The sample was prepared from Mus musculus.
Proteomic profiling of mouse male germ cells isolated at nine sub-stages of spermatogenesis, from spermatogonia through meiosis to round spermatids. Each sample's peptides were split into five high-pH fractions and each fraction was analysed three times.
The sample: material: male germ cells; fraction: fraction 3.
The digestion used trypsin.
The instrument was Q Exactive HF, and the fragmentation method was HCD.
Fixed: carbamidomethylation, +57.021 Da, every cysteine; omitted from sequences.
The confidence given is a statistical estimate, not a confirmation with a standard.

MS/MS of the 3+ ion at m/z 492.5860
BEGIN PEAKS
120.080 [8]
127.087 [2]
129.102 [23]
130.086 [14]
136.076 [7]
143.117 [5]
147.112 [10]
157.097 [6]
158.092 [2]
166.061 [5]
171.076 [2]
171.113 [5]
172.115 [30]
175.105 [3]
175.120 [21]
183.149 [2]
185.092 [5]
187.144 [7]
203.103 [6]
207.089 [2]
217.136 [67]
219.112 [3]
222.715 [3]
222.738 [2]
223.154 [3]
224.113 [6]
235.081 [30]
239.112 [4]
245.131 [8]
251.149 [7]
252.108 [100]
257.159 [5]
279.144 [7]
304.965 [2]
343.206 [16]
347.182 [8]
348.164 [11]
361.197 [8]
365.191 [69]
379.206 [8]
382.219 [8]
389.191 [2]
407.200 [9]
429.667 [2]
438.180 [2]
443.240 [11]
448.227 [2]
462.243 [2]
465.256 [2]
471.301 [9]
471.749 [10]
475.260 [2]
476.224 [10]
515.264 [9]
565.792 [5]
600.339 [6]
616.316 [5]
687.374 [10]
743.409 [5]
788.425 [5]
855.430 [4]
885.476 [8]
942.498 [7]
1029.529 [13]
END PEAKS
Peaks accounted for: y1-17 = 158.09, y1 = 175.12, a2 = 217.14, b2 = 245.13, y3 = 343.21, y8^2+ = 443.24, y4 = 471.30, y9^2+ = 471.75, y10^2+ = 515.26, y11^2+ = 565.79, y5 = 600.34, y12^2+ = 616.32, y6 = 687.37, y7 = 788.43, y8 = 885.48, y9 = 942.50, y10 = 1029.53
Suggested sequence: MITTSGPTSEKPAR (99%)
Modified residues: none
Molecular formula: C61H106N18O22S
Calculated monoisotopic mass: 1474.7450 Da
Precursor error: -6.0 ppm
Share of listed intensity explained: 31%
Protein: Mitogen-activated protein kinase kinase kinase 7 (Map3k7, Q62073)
Residues: 437-450
Organism: Mus musculus
Residues the ladder does not order: M1-I2, P12-A13